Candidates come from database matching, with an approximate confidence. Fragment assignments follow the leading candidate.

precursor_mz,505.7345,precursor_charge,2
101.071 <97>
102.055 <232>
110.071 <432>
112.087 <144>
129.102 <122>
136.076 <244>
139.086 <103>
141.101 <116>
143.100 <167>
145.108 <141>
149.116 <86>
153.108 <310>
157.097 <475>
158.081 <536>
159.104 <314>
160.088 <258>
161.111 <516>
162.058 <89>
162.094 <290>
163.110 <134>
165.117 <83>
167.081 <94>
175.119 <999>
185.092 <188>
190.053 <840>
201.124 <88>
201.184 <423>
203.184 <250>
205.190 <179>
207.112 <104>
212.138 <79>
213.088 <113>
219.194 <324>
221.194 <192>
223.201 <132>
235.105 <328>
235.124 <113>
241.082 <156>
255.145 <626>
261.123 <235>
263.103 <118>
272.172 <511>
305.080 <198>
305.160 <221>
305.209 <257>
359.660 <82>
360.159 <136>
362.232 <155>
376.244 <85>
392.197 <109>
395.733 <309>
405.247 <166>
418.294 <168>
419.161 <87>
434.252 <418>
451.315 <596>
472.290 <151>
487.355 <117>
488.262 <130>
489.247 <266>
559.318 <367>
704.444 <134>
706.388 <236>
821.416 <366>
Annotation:
m/z 112.09: imm R-NH3
m/z 162.06: a1+
m/z 175.12: y1+
m/z 190.05: b1+
m/z 241.08: b2-CH4SO+
m/z 255.15: y2-NH3+
m/z 272.17: y2+
m/z 305.08: b2+
m/z 472.29: y4+
m/z 559.32: y5+
m/z 706.39: y6+
m/z 821.42: y7+
Proposed peptide: (+42.01)-M(+15.99)DFSSIPR
Conf.: 99%
Molecular formula: C43H67N11O15S
Monoisotopic mass: 1009.4539 Da
Error: +0.6 ppm
Intensity explained: 30%
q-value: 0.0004
Protein match: Uncharacterized protein (PHATRDRAFT_50441, B7GE47)
Organism: Phaeodactylum tricornutum
Measured neutral mass: 1009.454 Da
Residues the ladder does not order: S5-I6

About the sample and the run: The material is from Phaeodactylum tricornutum. The sample: material: cells. The enzyme used for digestion was trypsin. These spectra were measured on LTQ Orbitrap Velos.